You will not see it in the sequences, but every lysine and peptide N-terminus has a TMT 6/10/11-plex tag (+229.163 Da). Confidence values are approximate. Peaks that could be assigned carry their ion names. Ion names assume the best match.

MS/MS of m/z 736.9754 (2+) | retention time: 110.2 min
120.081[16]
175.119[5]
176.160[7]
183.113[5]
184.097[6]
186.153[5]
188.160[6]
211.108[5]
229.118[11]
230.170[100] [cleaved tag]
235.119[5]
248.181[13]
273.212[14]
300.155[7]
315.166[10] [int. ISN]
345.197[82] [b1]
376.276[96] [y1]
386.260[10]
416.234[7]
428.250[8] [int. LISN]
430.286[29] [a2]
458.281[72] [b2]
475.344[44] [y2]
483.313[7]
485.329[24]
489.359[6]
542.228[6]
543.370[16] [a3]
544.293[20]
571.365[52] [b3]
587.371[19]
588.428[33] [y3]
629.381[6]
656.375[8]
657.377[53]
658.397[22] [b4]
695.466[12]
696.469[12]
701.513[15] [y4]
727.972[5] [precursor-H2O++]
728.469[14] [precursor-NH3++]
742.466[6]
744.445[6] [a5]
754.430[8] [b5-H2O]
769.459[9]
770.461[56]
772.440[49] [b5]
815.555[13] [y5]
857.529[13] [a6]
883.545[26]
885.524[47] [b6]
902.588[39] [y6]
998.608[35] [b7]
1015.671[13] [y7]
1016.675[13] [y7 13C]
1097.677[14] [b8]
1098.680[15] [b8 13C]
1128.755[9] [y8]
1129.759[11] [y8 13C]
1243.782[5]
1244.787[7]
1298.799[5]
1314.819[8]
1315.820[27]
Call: DLISNLLVK
Estimated confidence: firm
Mods: only the fixed ones
Formula: C62[13C]8H123N13[15N]2O18
Error: -1.2 ppm
Intensity explained: 66%
Bonds covered: 8 of 8
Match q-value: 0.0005
From protein: non-specific serine/threonine protein kinase (Lk6, Q94548)
Residues: 378-386
Species: Drosophila melanogaster
Order not fixed by the main ion series: none

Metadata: Sample species: Drosophila melanogaster. The sample: run type: fraction series; strain: w1118; material: thorax (skeletal muscle), male; mixed conditions: age 1 week and 8 weeks; fraction: 15. Enzyme: trypsin. Note that the data were acquired on Orbitrap Fusion with HCD fragmentation.